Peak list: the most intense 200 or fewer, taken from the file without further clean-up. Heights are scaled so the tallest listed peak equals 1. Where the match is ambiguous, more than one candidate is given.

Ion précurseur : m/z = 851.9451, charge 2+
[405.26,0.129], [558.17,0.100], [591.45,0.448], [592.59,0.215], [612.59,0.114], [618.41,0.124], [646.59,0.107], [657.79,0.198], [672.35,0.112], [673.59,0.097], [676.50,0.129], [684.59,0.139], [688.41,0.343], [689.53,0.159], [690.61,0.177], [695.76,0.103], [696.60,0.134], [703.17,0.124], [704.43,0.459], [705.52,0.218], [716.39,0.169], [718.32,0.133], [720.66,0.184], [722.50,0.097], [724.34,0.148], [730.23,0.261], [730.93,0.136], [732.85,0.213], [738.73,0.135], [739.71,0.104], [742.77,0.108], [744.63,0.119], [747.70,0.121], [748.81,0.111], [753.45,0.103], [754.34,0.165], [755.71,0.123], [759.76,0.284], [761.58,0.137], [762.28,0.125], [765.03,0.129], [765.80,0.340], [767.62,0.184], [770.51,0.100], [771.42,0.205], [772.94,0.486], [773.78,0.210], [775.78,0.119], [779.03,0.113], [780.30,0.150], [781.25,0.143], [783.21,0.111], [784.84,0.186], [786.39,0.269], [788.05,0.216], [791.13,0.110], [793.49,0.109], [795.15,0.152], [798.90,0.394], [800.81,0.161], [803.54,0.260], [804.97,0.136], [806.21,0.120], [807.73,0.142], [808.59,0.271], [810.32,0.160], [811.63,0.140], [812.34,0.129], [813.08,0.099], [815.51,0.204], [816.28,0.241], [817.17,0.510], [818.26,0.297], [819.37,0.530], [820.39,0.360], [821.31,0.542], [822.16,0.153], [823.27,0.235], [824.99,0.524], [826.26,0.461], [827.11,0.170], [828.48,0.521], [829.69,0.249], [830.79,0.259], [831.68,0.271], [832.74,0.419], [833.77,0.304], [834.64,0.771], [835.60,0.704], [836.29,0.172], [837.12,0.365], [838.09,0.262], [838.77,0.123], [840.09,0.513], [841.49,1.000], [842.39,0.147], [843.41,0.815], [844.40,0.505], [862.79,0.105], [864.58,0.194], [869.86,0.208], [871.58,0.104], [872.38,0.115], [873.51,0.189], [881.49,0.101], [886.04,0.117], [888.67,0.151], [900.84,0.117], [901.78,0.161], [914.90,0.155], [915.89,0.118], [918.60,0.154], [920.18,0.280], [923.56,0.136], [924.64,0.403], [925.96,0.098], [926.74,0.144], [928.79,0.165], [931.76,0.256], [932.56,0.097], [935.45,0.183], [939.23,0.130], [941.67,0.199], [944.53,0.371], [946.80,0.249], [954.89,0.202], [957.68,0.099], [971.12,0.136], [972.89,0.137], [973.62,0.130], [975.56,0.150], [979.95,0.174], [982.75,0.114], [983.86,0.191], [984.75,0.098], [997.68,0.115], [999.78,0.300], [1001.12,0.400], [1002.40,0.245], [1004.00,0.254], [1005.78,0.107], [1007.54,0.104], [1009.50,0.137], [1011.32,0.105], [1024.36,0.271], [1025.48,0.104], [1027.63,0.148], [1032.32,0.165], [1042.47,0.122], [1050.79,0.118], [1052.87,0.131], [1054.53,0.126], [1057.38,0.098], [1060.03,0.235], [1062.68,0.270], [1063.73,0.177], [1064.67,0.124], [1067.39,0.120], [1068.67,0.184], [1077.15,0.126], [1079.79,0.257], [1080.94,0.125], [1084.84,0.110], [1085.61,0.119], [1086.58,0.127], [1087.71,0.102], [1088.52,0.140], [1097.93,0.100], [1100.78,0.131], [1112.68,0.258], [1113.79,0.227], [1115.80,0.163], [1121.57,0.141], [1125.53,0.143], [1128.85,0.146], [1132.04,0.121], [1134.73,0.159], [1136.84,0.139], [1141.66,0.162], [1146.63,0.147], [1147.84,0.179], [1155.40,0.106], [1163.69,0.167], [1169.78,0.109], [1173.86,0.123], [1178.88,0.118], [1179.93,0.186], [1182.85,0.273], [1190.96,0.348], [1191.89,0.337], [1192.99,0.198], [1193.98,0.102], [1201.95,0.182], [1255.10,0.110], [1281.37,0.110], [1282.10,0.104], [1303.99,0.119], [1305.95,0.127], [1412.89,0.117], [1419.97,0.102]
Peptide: LGQTLQMQVLSVDDR
Confidence: 0.90
PTMs: none; Formula: C71H123N21O25S; Calculated monoisotopic mass: 1701.8720 Da; Error: +2.2 ppm; Bonds covered: 7 of 14; Precursor neutral mass: 1701.876 Da; Order not shown by the fragments: L1-L5, S11-V12, D13-R15
Ion assignments: {"405.26": "y3", "591.45": "y5", "592.59": "y5 13C", "704.43": "y6", "705.52": "y6 13C", "803.54": "y7", "843.41": "precursor-H2O^2", "931.76": "y8", "932.56": "y8 13C", "999.78": "b9", "1062.68": "y9", "1063.73": "y9 13C", "1112.68": "b10", "1113.79": "b10 13C", "1190.96": "y10"}

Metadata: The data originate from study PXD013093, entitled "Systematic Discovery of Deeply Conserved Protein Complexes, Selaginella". Sample organism: Selaginella moellendorffii. Native extract in Tris/NaCl/NP40 buffer; SEC or triple-column ion exchange (PolyWax, PolyWax, PolyCAT) HPLC fractionation; SP3 or ultrafiltration buffer exchange, reduction/alkylation, trypsin digest, C18 desalting; 75 min data-dependent LC-MS/MS on Orbitrap Fusion/Lumos. Experimental condition: run type: fraction series; material: green tissue; extract: native protein extract, size exclusion chromatography; fraction: SEC fraction 12. Cleaved with trypsin. Spectrometer: Orbitrap Fusion Lumos. Fragment tolerance: 0.5 m/z.